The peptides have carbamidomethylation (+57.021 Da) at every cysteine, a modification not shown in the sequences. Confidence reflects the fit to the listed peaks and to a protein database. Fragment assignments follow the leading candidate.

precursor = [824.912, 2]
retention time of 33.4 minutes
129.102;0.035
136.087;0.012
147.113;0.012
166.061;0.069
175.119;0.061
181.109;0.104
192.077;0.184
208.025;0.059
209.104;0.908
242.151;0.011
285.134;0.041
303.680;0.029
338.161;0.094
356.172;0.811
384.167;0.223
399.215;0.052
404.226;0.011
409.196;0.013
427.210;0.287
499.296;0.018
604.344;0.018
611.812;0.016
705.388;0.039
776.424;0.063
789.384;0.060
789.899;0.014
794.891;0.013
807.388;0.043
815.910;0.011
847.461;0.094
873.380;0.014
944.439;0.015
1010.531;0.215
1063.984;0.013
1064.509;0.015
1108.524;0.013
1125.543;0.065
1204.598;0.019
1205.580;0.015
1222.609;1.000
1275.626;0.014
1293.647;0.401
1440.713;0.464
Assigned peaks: y(1) = 175.119; a(2) = 181.109; b(2) = 209.104; int HF = 285.134; b(3)-H2O = 338.161; b(3) = 356.172; a(4) = 399.215; y(3) = 404.226; b(4)-H2O = 409.196; b(4) = 427.210; y(4)-H2O = 499.296; y(5) = 604.344; y(11)++ = 611.812; y(6) = 705.388; y(7) = 776.424; y(14)++ = 789.384; precursor-H2O++ = 815.910; y(8) = 847.461; b(8) = 873.380; b(9) = 944.439; y(9) = 1010.531; y(10)-NH3 = 1108.524; y(10) = 1125.543; y(11)-H2O = 1204.598; y(11)-NH3 = 1205.580; y(11) = 1222.609; y(12)-H2O = 1275.626; y(12) = 1293.647; y(13) = 1440.713
Putative peptide: AHFAPDYAATSLTQR (prob. 0.99)
Modified residues: none
Chemical formula: C73H109N21O23
Monoisotopic mass: 1647.8005 Da
Intensity explained: 87%
Backbone bonds with an ion: 12 of 14
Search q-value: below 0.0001
Precursor neutral mass: 1647.809 Da
Order not fixed by the main ion series: S11-L12, T13-Q14

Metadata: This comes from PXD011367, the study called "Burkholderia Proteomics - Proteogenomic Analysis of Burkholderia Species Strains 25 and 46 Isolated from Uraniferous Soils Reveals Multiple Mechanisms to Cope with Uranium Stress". The sample was taken from Burkholderia sp. H5.7(2011). The sample: strain: SRS-46; genome: SAMN08567954; material: cells; treatment: uranyl nitrate; dose: 1000 µM uranium; time: 1 day; medium: 4 M medium with 0.04% yeast extract. Protein digestion was performed with trypsin. Instrument | Q Exactive.